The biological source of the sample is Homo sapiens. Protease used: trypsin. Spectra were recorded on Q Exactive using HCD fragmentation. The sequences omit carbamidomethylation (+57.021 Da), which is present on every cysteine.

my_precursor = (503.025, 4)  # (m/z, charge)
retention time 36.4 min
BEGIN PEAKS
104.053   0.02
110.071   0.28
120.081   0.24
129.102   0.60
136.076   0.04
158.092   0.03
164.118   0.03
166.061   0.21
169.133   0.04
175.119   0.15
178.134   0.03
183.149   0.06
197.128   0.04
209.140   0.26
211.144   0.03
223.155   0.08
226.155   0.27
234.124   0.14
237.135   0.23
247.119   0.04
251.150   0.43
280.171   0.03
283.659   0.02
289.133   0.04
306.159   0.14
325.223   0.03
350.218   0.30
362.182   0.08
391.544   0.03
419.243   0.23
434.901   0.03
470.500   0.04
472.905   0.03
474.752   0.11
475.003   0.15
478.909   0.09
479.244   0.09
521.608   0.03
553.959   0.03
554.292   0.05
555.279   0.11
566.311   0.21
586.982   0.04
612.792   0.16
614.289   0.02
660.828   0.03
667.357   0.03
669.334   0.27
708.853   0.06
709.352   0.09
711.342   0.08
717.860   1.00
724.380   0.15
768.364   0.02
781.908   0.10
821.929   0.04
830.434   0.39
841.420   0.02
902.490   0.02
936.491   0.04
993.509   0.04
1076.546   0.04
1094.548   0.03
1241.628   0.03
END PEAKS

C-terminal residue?
The residue is arginine (R).

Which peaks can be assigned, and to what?
y1 +R	175.119
y2 +M	306.159
y3 +L	419.243
y4 +F	566.311
y4²⁺	283.659
y5 +T	667.357
y6 +G	724.380
y9²⁺ +RND	555.279
y10²⁺ +D	612.792
y11²⁺ +L	669.334
y12²⁺ +P	717.860
y12³⁺	478.909
y13²⁺ +K	781.908
y13³⁺	521.608
y14²⁺ +P	830.434
y14³⁺	553.959
y15³⁺ +V	586.982
y16⁴⁺ +H	474.752
b2 +IH	251.150
b3 +V	350.218
y1-NH3	158.092
y2-NH3	289.133
y12-H2O²⁺	708.853
y12-NH3²⁺	709.352
y14-NH3²⁺	821.929
a2	223.155
internal VP-CO	169.133
internal PL-CO	183.149
internal VP	197.128
internal HV-CO	209.140
internal PL	211.144
internal PK	226.155
internal HV	237.135
internal VPK	325.223
internal PLDRND	711.342
Imm-M	104.053
Imm-H	110.071
Imm-F	120.081
y16⁴⁺ 13C	475.003
y12³⁺ 13C	479.244
y14³⁺ 13C	554.292

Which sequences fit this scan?
IHVPKPLDRNDGTFLMR
Match confidence: high